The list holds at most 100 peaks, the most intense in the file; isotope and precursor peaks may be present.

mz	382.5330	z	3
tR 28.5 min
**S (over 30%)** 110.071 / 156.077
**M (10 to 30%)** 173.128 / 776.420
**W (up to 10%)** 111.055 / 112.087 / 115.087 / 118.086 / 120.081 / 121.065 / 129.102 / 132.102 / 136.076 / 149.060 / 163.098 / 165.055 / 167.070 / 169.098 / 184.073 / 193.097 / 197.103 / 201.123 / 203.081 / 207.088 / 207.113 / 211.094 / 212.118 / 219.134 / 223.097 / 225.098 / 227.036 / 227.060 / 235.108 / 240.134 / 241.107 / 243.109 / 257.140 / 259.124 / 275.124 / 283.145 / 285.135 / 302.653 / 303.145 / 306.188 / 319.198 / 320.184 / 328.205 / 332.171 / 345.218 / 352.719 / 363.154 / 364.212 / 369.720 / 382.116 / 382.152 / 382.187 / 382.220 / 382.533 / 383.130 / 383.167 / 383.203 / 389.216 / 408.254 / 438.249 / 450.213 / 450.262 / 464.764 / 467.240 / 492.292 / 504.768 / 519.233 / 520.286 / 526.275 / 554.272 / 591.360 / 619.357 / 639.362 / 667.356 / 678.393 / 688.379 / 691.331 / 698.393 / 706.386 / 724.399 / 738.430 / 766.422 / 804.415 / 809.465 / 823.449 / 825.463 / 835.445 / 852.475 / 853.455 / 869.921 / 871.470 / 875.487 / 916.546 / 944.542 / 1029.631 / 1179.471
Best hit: HFYRSLVSH (very high, 99%)
Calculated monoisotopic mass: 1144.5778 Da
Error: -0.5 ppm
Share of listed intensity explained: 55%
Bond coverage: 8 of 8
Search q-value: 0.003
Protein match: Calcium release-activated calcium channel protein 1 (ORAI1, Q96D31)
Organism: Homo sapiens
Neutral mass: 1144.577 Da
Explained peaks:
* 156.077 = y1
* 243.109 = y2
* 698.393 = y6
* 504.768 = y8^2
* 285.135 = b2
* 302.653 = b4^2
* 691.331 = b5
* 804.415 = b6
* 225.098 = y2-H2O
* 257.140 = a2
* 776.420 = a6
* 382.533 = p^3
* 173.128 = internal-SL-CO
* 201.123 = internal-SL
* 467.240 = internal-FYR
* 520.286 = internal-YRSL
* 554.272 = internal-FYRS
* 110.071 = H immonium
* 112.087 = R-NH3 immonium
* 120.081 = F immonium
* 136.076 = Y immonium

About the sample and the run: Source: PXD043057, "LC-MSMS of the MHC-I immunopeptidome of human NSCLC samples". Sample species: Homo sapiens. Conditions of this sample: material: lung tumor tissue; clinical group: non-small cell lung carcinoma; extract: MHC class I immunoprecipitation (W6/32), eluted peptides. Measurement was carried out with no protease digestion. Mass spectrometer used: orbitrap.